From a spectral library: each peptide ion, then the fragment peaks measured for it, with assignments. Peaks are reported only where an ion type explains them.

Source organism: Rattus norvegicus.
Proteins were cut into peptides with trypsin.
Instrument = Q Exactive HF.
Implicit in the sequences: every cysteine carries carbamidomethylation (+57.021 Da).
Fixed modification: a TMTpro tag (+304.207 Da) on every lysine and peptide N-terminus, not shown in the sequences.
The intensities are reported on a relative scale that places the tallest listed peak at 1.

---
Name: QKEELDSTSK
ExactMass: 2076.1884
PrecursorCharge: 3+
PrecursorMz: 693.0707
ions:
  305.214: 0.066  # tag ion
  433.272: 0.044  # b1
  451.319: 0.076  # y1
  538.352: 0.073  # y2
  639.398: 0.028  # y3
  726.431: 0.175  # y4
  841.457: 0.084  # y5
  954.541: 0.052  # y6
  966.622: 0.015  # a3
  994.618: 0.050  # b3
  1083.584: 0.030  # y7
  1095.665: 0.030  # a4
  1123.658: 0.115  # b4
  1212.627: 0.031  # y8
  1236.743: 0.056  # b5
  1351.771: 0.243  # b6
  1438.805: 0.053  # b7
  1521.837: 0.022  # b8-H2O
  1539.850: 0.033  # b8
  1626.882: 0.016  # b9
  1644.919: 0.060  # y9
  2077.193: 1.000  # parent
Match confidence: 0.99